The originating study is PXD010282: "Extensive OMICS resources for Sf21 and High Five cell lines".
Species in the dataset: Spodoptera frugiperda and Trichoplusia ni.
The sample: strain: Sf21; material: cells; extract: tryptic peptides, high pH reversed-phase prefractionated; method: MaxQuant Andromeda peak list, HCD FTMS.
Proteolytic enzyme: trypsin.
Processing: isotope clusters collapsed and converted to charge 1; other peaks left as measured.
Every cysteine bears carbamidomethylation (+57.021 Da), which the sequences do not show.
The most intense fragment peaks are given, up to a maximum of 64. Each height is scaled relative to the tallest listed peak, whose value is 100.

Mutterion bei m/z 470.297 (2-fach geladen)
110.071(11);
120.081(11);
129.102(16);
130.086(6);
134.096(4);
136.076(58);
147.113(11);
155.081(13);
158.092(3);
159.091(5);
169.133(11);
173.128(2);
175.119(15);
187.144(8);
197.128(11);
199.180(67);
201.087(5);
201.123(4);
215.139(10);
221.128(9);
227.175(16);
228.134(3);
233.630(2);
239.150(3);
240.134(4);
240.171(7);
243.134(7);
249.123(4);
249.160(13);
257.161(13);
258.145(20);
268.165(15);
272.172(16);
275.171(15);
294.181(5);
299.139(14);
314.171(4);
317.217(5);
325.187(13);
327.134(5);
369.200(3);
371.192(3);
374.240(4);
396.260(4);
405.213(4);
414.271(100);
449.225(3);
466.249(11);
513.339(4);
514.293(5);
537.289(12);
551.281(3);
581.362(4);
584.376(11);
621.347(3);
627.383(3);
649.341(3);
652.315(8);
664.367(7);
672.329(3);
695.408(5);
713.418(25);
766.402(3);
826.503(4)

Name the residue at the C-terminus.
K, that is, lysine.

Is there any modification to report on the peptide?
The answer is no.

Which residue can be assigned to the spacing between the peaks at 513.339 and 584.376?
Gap 71.037: alanine (A), residue mass 71.037.

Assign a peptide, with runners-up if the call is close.
LLEAVPGIK (0.99)

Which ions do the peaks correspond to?
414.271 (y(4)), 199.180 (a(2)), 713.418 (y(7)), 227.175 (b(2)), 129.102 (y(1)-H2O), 268.165 (int(AVP)), 325.187 (int(AVPG)), 147.113 (y(1)), 584.376 (y(6)), 130.086 (y(1)-NH3), 317.217 (y(3)), 695.408 (y(7)-H2O), 513.339 (y(5)), 314.171 (int(LEA)), 826.503 (y(8)), 396.260 (y(4)-H2O)

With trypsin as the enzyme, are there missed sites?
None.

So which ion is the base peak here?
m/z: 414.271 | Ion: y(4) | Description: the last 4 residues (PGIK), charge 1+

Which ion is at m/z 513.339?
The signal at m/z 513.339 is annotated y(5): the last 5 residues (VPGIK), charge 1+.